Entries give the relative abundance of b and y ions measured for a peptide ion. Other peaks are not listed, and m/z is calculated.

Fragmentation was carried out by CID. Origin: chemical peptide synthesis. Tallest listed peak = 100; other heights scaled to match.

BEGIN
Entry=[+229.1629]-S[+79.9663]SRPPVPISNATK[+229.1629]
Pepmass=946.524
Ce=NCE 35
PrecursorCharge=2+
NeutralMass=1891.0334
m/z|INTENSITY [%]|annotation
376.2757|23|y1+
397.1686|4|b1+
477.3234|6|y2+
548.3605|5|y3+
572.3099|3|b8++
615.8259|3|b9++
640.3017|35|b3+
662.4034|7|y4+
672.8474|3|b10++
704.9273|3|y11++
737.3545|3|b4+
748.4434|49|y12++
749.4355|12|y5+
758.8898|57|b12++
834.4072|5|b5+
862.5195|5|y6+
933.4756|8|b6+
959.5723|26|y7+
1143.6124|5|b8+
1155.6935|2|y9+
1230.6445|1|b9+
1252.7462|100|y10+
1344.6874|1|b10+
1408.8474|4|y11+
1415.7245|2|b11+
1495.8794|17|y12+
1516.7722|5|b12+
END

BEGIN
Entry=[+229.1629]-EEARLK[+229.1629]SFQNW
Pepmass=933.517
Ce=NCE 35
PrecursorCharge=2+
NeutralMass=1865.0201
m/z|INTENSITY [%]|annotation
359.2128|6|b1+
488.2554|6|b2+
559.2925|3|b3+
593.3714|6|b6++
636.8875|2|b7++
681.2991|2|y5+
689.8933|23|y9++
710.4216|6|b8++
715.3936|5|b4+
754.4146|18|y10++
774.4509|27|b9++
828.4777|2|b5+
831.4724|100|b10++
1038.5570|3|y6+
1151.6411|6|y7+
1185.7356|3|b6+
1307.7422|2|y8+
1378.7793|6|y9+
1419.8361|2|b8+
1507.8219|3|y10+
END

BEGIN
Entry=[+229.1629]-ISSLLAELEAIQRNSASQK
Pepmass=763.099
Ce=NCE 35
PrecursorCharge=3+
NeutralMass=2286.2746
m/z|INTENSITY [%]|annotation
343.2543|10|b1+
362.2034|10|y3+
430.2863|6|b2+
433.2405|15|y4+
459.7412|4|y8++
516.2833|8|y9++
517.3184|6|b3+
520.2725|10|y5+
551.8018|21|y10++
616.3231|21|y11++
630.4024|38|b4+
634.3155|38|y6+
672.8651|94|y12++
737.3864|4|y13++
743.4865|100|b5+
772.9050|15|y14++
790.4166|27|y7+
814.5236|31|b6+
827.4905|38|b13++
829.4470|8|y15++
884.5120|42|b14++
885.9891|12|y16++
918.4752|33|y8+
928.0280|46|b15++
929.5051|10|y17++
943.5662|58|b7+
963.5465|73|b16++
973.0211|21|y18++
1007.0626|52|b17++
1031.5592|17|y9+
1056.6503|15|b8+
1071.0918|65|b18++
1102.5963|17|y10+
1185.6929|17|b9+
1231.6389|10|y11+
1256.7300|8|b10+
1369.8140|12|b11+
END

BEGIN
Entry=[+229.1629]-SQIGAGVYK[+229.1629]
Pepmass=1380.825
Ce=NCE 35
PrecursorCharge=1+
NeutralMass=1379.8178
m/z|INTENSITY [%]|annotation
445.2608|16|b2+
539.3391|37|y2+
558.3448|19|b3+
615.3663|18|b4+
638.4075|12|y3+
686.4034|29|b5+
695.4290|32|y4+
743.4249|62|b6+
766.4661|19|y5+
823.4875|81|y6+
842.4933|84|b7+
936.5716|41|y7+
1005.5566|100|b8+
1064.6301|24|y8+
END

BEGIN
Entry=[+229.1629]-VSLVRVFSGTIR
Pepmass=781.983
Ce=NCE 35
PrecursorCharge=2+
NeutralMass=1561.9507
m/z|INTENSITY [%]|annotation
288.2030|9|y2+
329.2386|48|b1+
416.2707|35|b2+
442.3000|4|b6++
446.2722|9|y4+
515.8342|9|b7++
517.8089|4|y9++
529.3547|35|b3+
533.3042|17|y5+
559.3502|9|b8++
574.3510|13|y10++
617.8669|17|y11++
628.4232|35|b4+
638.3848|52|b10++
680.3726|43|y6+
694.9268|100|b11++
784.5242|4|b5+
883.5927|9|b6+
935.5421|9|y8+
1030.6610|13|b7+
1034.6106|4|y9+
1117.6931|4|b8+
1174.7146|30|b9+
1234.7267|13|y11+
1275.7622|30|b10+
1388.8463|96|b11+
END

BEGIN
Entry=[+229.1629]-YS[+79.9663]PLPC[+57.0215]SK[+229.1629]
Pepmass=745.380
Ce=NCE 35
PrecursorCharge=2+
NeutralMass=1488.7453
m/z|INTENSITY [%]|annotation
376.2757|9|y1+
393.2336|7|b1+
463.3078|33|y2+
560.2319|20|b2+
623.3384|2|y3+
657.2847|2|b3+
720.3912|45|y4+
770.3687|17|b4+
833.4752|2|y5+
867.4215|1|b5+
930.5280|100|y6+
1027.4521|1|b6+
1097.5264|2|y7+
1114.4841|2|b7+
END